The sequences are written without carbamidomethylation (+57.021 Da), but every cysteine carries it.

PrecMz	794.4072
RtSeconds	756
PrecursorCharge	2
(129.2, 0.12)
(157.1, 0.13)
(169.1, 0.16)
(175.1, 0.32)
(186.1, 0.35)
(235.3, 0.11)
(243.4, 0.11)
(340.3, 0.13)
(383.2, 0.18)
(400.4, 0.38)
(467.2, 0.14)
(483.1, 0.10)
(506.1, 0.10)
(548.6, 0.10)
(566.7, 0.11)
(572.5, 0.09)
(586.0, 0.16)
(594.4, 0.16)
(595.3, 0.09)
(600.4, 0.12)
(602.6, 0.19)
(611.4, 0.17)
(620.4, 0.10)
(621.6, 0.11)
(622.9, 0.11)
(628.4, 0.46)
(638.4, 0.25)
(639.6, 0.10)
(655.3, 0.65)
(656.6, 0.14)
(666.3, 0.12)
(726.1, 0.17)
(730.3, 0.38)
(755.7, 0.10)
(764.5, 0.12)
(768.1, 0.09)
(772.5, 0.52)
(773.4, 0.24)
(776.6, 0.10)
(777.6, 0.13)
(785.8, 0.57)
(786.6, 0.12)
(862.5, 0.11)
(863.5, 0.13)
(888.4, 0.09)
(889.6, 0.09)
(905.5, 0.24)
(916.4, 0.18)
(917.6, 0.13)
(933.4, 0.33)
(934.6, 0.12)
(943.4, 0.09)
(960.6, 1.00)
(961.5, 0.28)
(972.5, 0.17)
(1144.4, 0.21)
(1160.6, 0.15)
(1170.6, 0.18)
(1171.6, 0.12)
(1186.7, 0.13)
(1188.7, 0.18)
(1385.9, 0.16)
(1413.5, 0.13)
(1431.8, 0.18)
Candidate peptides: {"GQAGASRPHAPGTPAGR": "firm"}
Calculated mass: 1586.8026 Da
Precursor error: -1.7 ppm
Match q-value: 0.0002
Organism: Homo sapiens
Observed mass: 1586.800 Da
Explained peaks: 960.6: y(10) | 655.3: y(7) | 785.8: precursor-H2O 2+ | 628.4: b(7) | 400.4: y(4) | 186.1: b(2) | 933.4: b(10) | 175.1: y(1) | 961.5: y(10) iso1 | 602.6: y(12) 2+ | 916.4: b(10)-NH3 | 1188.7: b(13) | 1170.6: b(13)-H2O | 383.2: y(4)-NH3 | 611.4: b(7)-NH3 | 169.1: b(2)-NH3 | 1413.5: b(16) | 863.5: y(9) | 917.6: b(10)-NH3 iso1 | 157.1: y(1)-H2O | 1186.7: y(12)-NH3 | 934.6: b(10) iso1 | 600.4: a(7) | 862.5: b(9)

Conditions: The sample is from Homo sapiens. Sample details: run type: fraction series; strain: HCCLM3; material: cultured cells; health: hepatocellular carcinoma; medium: DMEM with 10% fetal bovine serum; extract: whole-cell lysate tryptic peptides, high-pH reversed-phase fractionated; fraction: 3. The digest was prepared with trypsin. Spectra from Q Exactive HF, fragmentation method HCD. Fragment m/z values are accurate only to about 0.5.